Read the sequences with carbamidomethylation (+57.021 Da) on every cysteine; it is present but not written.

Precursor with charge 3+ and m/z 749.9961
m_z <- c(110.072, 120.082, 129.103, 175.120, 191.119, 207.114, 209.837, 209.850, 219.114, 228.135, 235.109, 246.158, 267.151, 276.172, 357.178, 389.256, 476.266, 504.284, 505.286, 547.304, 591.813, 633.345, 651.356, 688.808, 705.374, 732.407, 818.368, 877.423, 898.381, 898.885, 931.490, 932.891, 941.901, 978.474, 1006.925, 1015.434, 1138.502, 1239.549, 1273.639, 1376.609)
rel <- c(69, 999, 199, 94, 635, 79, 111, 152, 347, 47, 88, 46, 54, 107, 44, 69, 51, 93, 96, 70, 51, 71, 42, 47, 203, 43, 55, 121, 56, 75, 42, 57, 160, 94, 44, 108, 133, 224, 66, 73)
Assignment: AFFSCTSAHTCTGDGTAMVAR - 99%
PTMs: only the fixed ones
Molecular formula: C92H142N28O32S3
Calculated mass: 2246.9507 Da
Share of listed intensity explained: 75%
Species: Drosophila melanogaster
Precursor neutral mass: 2246.966 Da
Residues whose order the peaks leave open: A1-F2, T6-A8, G13-D14, G15-T16, M18-V19
Interpreted peaks:
  175.120 y1
  246.158 y2
  476.266 y4
  547.304 y5
  705.374 y7
  877.423 y9
  978.474 y10
  1138.502 y11
  1239.549 y12
  1376.609 y13
  688.808 y13²⁺
  818.368 y16²⁺
  898.381 y17²⁺
  941.901 y18²⁺
  1015.434 y19²⁺
  219.114 b2
  932.891 y18-H2O²⁺
  1006.925 y19-NH3²⁺
  191.119 a2
  207.114 internal FS-CO
  235.109 internal FS
  110.072 Imm-H
  120.082 Imm-F
  898.885 y17²⁺ 13C

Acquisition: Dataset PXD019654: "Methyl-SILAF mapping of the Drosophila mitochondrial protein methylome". Species sampled: Drosophila melanogaster. The protease used was trypsin. For these spectra the fragmentation method was HCD.